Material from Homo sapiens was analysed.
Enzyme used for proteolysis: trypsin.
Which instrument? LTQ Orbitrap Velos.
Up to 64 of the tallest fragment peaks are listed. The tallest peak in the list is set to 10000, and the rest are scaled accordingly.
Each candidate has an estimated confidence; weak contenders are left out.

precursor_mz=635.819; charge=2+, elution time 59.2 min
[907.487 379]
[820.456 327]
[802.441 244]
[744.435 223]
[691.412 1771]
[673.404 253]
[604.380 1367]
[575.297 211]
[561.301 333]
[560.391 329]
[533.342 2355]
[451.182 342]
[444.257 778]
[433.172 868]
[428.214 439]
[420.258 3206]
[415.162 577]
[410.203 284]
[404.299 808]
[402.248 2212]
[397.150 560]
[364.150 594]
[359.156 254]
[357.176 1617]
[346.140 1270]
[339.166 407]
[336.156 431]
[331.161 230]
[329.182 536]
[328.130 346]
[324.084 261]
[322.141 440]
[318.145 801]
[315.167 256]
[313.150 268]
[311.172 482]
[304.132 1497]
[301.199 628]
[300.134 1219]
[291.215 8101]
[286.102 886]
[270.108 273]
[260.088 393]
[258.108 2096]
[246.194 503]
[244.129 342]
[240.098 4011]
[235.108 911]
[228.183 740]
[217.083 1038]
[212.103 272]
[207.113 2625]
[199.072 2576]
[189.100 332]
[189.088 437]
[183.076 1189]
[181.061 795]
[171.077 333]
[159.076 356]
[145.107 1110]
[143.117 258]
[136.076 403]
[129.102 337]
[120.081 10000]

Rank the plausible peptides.
(+42.01)-SSFSESALEK(+144.10), probability 0.99

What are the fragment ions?
immonium F	120.081
internal-SA	159.076
a2	189.088
b2-H2O	199.072
internal-SF-CO	207.113
b2	217.083
internal-SF	235.108
y1	291.215
internal-SFS-H2O	304.132
internal-SFS	322.141
a3	336.156
b3-H2O	346.140
b3	364.150
y2-H2O	402.248
y2	420.258
b4-H2O	433.172
b4	451.182
y3	533.342
y4	604.380
y5-H2O	673.404
y5	691.412
y6-H2O	802.441
y6	820.456
y7	907.487